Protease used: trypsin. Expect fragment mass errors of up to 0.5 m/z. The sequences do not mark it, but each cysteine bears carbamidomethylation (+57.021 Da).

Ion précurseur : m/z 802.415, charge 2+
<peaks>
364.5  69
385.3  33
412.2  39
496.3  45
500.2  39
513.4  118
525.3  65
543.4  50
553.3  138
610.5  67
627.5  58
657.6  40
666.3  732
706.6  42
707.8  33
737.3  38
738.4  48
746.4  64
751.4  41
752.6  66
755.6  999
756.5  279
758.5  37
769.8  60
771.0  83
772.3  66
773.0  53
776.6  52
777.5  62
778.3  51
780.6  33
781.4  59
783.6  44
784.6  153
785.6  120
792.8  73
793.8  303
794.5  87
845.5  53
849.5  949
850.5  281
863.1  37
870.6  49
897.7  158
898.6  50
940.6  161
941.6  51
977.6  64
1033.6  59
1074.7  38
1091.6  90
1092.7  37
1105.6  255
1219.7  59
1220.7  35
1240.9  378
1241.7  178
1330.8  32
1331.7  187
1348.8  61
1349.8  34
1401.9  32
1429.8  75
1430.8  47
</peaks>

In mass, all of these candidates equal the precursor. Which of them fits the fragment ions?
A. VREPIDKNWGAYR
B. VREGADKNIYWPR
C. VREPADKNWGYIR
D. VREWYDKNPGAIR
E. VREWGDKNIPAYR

Choice D (VREWYDKNPGAIR). Compare the matched b and y ions: 6 for A, 11 for B, 7 for C, 14 for D and 7 for E.

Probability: 0.99
Interpreted peaks: 385.3 -> b3 | 496.3 -> y5-17 | 513.4 -> y5 | 543.4 -> a4 | 553.3 -> b4-18 | 627.5 -> y6 | 738.4 -> y7-17 | 755.6 -> y7 | 756.5 -> y7 M+1 | 793.8 -> precursor-18^2 | 849.5 -> b6 | 850.5 -> b6 M+1 | 870.6 -> y8 | 977.6 -> b7 | 1033.6 -> y9 | 1091.6 -> b8 | 1092.7 -> b8 M+1 | 1219.7 -> y10 | 1220.7 -> y10 M+1 | 1330.8 -> y11-18 | 1331.7 -> y11-17 | 1348.8 -> y11 | 1349.8 -> y11 M+1 | 1429.8 -> b12 | 1430.8 -> b12 M+1